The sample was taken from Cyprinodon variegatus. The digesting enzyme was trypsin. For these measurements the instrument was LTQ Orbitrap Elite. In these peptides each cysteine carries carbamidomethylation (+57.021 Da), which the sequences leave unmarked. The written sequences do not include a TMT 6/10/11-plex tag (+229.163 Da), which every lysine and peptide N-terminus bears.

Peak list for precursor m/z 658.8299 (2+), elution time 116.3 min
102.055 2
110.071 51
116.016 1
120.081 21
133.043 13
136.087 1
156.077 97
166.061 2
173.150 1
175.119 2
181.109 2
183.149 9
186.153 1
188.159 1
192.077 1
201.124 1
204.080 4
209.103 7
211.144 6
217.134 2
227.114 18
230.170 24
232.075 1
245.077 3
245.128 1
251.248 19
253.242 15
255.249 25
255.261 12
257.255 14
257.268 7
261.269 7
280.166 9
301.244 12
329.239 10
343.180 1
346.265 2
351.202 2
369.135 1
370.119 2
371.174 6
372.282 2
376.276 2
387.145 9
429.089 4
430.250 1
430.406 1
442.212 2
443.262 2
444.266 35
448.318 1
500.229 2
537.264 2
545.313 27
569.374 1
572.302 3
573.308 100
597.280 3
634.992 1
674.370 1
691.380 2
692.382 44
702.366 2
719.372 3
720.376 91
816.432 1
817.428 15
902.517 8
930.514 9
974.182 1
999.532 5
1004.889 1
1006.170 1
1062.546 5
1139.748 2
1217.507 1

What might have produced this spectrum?
  VDEFPLCAH | 99%

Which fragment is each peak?
102.055 [immonium E], 110.071 [immonium H], 120.081 [immonium F], 133.043 [immonium C(cam)], 156.077 [y1], 183.149 [PL-28 internal], 204.080 [CA-28 internal], 209.103 [y2-18], 211.144 [PL internal], 217.134 [FP-28 internal], 227.114 [y2], 230.170 [cleaved tag], 232.075 [CA internal], 245.077 [DE internal], 245.128 [FP internal], 301.244 [a1], 329.239 [b1], 369.135 [y3-18], 371.174 [PLC internal], 387.145 [y3], 442.212 [PLCA internal], 444.266 [b2], 500.229 [y4], 545.313 [a3], 573.308 [b3], 597.280 [y5], 692.382 [a4], 702.366 [b4-18], 720.376 [b4], 817.428 [b5], 902.517 [a6], 930.514 [b6]

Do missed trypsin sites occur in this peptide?
None were missed.

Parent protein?
Ribosomal protein L10 (A0A3Q2E1S8), residues 43 to 51.